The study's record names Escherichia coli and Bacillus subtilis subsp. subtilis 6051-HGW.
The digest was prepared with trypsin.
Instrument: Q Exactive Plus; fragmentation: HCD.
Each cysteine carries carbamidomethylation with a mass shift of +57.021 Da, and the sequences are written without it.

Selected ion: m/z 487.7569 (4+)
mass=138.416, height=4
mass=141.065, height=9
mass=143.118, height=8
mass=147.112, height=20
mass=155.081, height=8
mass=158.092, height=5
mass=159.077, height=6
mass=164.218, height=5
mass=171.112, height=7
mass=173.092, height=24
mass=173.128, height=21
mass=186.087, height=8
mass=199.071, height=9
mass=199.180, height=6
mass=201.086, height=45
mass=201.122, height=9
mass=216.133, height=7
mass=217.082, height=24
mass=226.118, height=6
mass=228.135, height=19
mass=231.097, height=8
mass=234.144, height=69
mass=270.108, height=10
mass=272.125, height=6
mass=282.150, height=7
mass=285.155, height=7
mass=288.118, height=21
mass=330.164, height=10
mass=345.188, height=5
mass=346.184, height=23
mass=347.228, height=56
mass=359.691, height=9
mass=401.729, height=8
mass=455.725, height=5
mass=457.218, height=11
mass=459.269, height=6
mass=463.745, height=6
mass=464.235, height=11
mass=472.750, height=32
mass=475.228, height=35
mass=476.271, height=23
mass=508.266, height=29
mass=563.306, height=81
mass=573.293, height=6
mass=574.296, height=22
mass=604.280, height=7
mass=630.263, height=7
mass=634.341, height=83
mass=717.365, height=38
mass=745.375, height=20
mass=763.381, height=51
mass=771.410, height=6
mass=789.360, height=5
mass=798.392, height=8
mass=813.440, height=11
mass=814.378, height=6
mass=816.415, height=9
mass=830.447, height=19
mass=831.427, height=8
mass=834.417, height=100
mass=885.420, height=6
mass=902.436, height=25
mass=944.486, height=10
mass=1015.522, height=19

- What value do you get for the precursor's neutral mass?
  1946.998 Da; that is (m/z − 1.00728) times 4.

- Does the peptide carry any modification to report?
  No.

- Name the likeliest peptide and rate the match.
  MNKTELINAVAEASELSK
Est. probability: 0.99

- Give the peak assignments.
  834.42 y8, 634.34 y6, 563.31 y5, 234.14 y2, 347.23 y3, 763.38 y7, 201.09 internal-AE, 717.37 b6, 475.23 b4, 472.75 b8^2, 508.27 b9^2, 173.09 internal-AE-28, 217.08 internal-SE, 476.27 y4, 346.18 a3, 173.13 internal-LS-28, 288.12 internal-EAS, 147.11 y1, 745.38 y7-18, 830.45 b7, 228.14 internal-IN, 1015.52 b9, 457.22 b4-18, 464.24 b8-17^2, 944.49 b8, 270.11 internal-EAS-18, 330.16 internal-SEL, 201.12 internal-LS, 141.07 internal-AS-18, 199.07 internal-SE-18, 816.42 y8-18, 143.12 internal-AV-28, 186.09 internal-NA, 231.10 internal-TE, 171.11 internal-AV, 604.28 b5, 216.13 y2-18, 282.15 y5^2, 285.16 internal-NAV, 159.08 internal-AS, 272.13 internal-AEA, 463.75 b8-18^2, 158.09 internal-NA-28